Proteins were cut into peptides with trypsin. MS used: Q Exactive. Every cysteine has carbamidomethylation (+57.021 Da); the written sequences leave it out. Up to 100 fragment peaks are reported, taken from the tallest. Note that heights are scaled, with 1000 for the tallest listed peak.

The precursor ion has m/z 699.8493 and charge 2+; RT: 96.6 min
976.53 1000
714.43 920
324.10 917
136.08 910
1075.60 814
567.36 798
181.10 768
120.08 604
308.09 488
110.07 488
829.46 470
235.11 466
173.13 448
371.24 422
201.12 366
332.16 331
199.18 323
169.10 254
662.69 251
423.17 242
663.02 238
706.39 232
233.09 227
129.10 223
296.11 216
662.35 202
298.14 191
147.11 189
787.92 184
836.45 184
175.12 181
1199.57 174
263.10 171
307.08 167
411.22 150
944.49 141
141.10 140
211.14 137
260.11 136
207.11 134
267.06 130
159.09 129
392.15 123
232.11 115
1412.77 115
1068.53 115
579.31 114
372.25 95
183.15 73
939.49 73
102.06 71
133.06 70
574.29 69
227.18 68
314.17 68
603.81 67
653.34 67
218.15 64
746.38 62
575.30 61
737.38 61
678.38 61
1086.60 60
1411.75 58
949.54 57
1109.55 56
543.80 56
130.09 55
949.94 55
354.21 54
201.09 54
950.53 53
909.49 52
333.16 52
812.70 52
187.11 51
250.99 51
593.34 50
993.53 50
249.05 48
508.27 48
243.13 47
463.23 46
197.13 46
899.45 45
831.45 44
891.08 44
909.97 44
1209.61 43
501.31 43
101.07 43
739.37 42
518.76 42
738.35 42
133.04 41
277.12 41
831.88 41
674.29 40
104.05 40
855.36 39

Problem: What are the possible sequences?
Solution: {"YCVFDFPVPVR": "99%"}

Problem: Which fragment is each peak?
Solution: 120.08 imm. F, 133.04 imm. C(cam), 136.08 imm. Y, 175.12 y1, 197.13 int. PV, 232.11 int. CV-CO, 235.11 int. FD-CO, 260.11 int. CV, 263.10 int. FD, 296.11 a2, 324.10 b2, 354.21 y3-NH3, 371.24 y3, 423.17 b3, 567.36 y5, 714.43 y6, 829.46 y7, 976.53 y8, 1075.60 y9
Probable second peptide in the scan: TVMENFVAFVDK/2 at m/z 700.35, with 147.11 y1, 201.12 b2, 332.16 b3, 508.27 y4, 678.38 y6, 939.49 y8